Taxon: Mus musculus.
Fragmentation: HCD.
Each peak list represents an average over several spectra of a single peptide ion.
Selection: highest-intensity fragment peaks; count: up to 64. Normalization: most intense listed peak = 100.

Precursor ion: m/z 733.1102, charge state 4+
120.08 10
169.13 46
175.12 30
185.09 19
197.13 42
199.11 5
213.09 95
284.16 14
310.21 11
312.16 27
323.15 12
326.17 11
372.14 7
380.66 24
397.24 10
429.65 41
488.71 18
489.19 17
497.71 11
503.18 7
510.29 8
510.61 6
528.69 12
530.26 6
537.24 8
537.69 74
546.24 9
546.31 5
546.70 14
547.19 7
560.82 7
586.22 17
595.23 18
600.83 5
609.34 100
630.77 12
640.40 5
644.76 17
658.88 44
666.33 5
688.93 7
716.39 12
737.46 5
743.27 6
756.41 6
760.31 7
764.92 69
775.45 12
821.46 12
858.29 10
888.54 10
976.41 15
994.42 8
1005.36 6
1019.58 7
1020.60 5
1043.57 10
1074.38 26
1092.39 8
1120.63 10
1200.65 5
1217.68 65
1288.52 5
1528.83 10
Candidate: [iTRAQ4plex]-RC[Carbamidomethyl]S[Phospho]DDFSPVLPDVPTMINK[iTRAQ4plex]VDR, 99%
PTMs: an iTRAQ 4-plex tag on the N-terminus, carbamidomethylation on C2, phosphorylation on S3 and an iTRAQ 4-plex tag on K19
Calculated monoisotopic mass: 2928.4119 Da
Matched intensity: 89%
Backbone bonds with an ion: 15 of 21
Source protein: Zinc finger FYVE domain-containing protein 16 (Zfyve16, Q80U44)
Protein positions: 882-903
Fragment ions: 120.08 (imm. F), 169.13 (internal-PV-CO), 175.12 (y1), 185.09 (internal-SP), 197.13 (internal-PV), 199.11 (internal-PT), 213.09 (internal-PD), 284.16 (internal-SPV), 310.21 (internal-PVL), 312.16 (internal-PDV), 323.15 (b4-H3PO4(2+)), 326.17 (internal-LPD), 372.14 (b4(2+)), 380.66 (b5-H3PO4(2+)), 397.24 (internal-SPVL), 429.65 (b5(2+)), 497.71 (b7-H3PO4(2+)), 503.18 (b6(2+)), 510.29 (y7(2+)), 530.26 (b3-H3PO4), 537.69 (b7-H2O(2+)), 546.24 (b8-H3PO4(2+)), 546.70 (b7(2+)), 547.19 (b7(2+) 13C), 560.82 (y8(2+)), 586.22 (b8-H2O(2+)), 595.23 (b8(2+)), 600.83 (y9-NH3(2+)), 609.34 (y9(2+)), 644.76 (b9(2+)), 658.88 (y10(2+)), 716.39 (y11(2+)), 743.27 (b4), 760.31 (b5-H3PO4), 764.92 (y12(2+)), 775.45 (y5), 821.46 (y13(2+)), 858.29 (b5), 888.54 (y6), 994.42 (b7-H3PO4), 1005.36 (b6), 1019.58 (y7), 1020.60 (y7 13C), 1074.38 (b7-H2O), 1092.39 (b7), 1120.63 (y8), 1200.65 (y9-NH3), 1217.68 (y9), 1288.52 (b9), 1528.83 (y12)